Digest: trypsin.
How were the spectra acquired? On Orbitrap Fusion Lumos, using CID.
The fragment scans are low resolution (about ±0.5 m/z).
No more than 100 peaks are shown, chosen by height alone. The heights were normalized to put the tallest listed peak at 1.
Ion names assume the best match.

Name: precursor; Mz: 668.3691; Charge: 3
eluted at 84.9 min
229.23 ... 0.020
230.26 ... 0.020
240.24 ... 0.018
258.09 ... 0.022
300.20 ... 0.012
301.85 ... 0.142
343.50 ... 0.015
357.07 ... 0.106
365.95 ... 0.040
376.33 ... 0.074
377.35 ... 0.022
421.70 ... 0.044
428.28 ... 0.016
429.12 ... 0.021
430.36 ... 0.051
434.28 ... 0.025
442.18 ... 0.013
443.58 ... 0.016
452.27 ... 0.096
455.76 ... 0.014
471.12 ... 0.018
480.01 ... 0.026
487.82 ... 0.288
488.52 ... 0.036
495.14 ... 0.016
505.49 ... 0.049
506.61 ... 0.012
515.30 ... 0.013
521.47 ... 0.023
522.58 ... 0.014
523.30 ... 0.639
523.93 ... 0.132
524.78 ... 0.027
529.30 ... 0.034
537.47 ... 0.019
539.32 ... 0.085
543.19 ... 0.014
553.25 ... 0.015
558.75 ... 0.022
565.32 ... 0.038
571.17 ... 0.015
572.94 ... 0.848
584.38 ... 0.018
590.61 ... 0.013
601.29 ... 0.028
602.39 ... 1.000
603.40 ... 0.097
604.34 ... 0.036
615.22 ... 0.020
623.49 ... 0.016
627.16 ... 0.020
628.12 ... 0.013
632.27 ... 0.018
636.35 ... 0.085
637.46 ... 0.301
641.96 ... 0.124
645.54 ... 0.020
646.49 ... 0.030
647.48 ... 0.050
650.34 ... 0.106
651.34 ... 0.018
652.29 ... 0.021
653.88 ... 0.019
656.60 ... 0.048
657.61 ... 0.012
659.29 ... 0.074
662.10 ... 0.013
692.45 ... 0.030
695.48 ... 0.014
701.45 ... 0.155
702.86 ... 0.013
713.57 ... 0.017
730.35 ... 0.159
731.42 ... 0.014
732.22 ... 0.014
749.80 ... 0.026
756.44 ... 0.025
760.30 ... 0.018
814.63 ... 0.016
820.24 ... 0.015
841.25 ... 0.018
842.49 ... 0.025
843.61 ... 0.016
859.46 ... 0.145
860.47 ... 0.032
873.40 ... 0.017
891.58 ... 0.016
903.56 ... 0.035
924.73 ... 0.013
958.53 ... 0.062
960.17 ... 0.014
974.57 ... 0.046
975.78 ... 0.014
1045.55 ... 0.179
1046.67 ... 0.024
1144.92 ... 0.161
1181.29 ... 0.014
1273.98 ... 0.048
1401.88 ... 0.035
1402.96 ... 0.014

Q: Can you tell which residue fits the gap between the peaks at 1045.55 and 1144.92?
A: The interval measures 99.37 and matches valine (V), residue mass 99.07.

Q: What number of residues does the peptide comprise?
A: Peptide length = 15 residues.

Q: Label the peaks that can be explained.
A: y1 at 376.33; y2 at 505.49; y3 at 602.39; y3++ at 301.85; y4 at 730.35; y4++ at 365.95; y5 at 859.46; y5++ at 430.36; y6 at 958.53; y6++ at 480.01; b3 at 529.30; b6 at 756.44; b7 at 903.56; b7++ at 452.27; b8 at 974.57; b8++ at 487.82; b9 at 1045.55; b9++ at 523.30; b10 at 1144.92; b10++ at 572.94; b11++ at 637.46; b12 at 1401.88; b12++ at 701.45; b13++ at 749.80; y5-NH3 at 842.49; b12-H2O++ at 692.45; y1 isotope at 377.35; y2 isotope at 506.61; y3 isotope at 603.40; y4 isotope at 731.42; y5-NH3 isotope at 843.61; y5 isotope at 860.47; b9 isotope at 1046.67; b12 isotope at 1402.96

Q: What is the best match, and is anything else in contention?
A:
1) [+229.1629]-GEILGGM[+15.9949]AAVEQPEK[+229.1629] | 99%

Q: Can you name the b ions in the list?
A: b3, b6, b7, b8, b9, b10, b11, b12 and b13.

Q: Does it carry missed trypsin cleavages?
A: Zero missed sites.

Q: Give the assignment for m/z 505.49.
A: The peak at m/z 505.49 is assigned to y2, which represents the last 2 residues (EK), charge 1+.